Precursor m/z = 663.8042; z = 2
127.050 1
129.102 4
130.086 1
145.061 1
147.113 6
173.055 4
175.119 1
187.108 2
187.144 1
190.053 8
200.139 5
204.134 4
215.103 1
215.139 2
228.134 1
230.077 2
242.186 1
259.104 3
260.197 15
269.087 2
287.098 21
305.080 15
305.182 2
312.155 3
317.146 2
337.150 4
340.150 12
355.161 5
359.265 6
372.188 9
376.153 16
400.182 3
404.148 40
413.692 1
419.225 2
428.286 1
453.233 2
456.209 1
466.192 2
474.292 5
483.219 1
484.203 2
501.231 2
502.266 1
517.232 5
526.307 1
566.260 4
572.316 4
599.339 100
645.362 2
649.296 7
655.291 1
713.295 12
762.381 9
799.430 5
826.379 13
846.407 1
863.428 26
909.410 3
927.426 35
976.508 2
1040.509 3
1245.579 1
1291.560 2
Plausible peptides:
* GDNITLM[Oxidation]M[Oxidation]NTGK | 99%
Bonds covered: 10 of 11
Observed mass: 1325.594 Da
Residues whose order the peaks leave open: G1-D2
Peak annotations: 129.10 [y1-H2O] | 130.09 [y1-NH3] | 145.06 [a2] | 147.11 [y1] | 173.06 [b2] | 187.11 [y2-NH3] | 204.13 [y2] | 259.10 [a3] | 269.09 [b3-H2O] | 287.10 [b3] | 305.18 [y3] | 372.19 [a4] | 400.18 [b4] | 413.69 [y7(2+)] | 419.23 [y4] | 483.22 [b5-H2O] | 484.20 [b5-NH3] | 501.23 [b5] | 566.26 [y5] | 649.30 [y6-CH4SO] | 655.29 [precursor-NH3(2+)] | 713.30 [y6] | 762.38 [y7-CH4SO] | 826.38 [y7] | 863.43 [y8-CH4SO] | 909.41 [y8-H2O] | 927.43 [y8] | 976.51 [y9-CH4SO] | 1040.51 [y9]

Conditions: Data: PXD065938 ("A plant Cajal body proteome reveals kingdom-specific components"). Material from Nicotiana benthamiana was analysed. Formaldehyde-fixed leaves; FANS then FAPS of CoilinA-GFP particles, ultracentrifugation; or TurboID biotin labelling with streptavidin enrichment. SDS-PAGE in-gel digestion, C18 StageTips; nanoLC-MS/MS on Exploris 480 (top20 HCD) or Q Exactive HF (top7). Experimental condition: material: leaf nuclear fractions and isolated Cajal bodies; extract: fluorescence-activated sorted nuclei and particles, crosslink reversed; method: label-free, Orbitrap Exploris 480, top20 HCD; pooled peak list. The enzyme used for digestion was trypsin. Processing: isotope clusters collapsed and converted to charge 1; other peaks left as measured.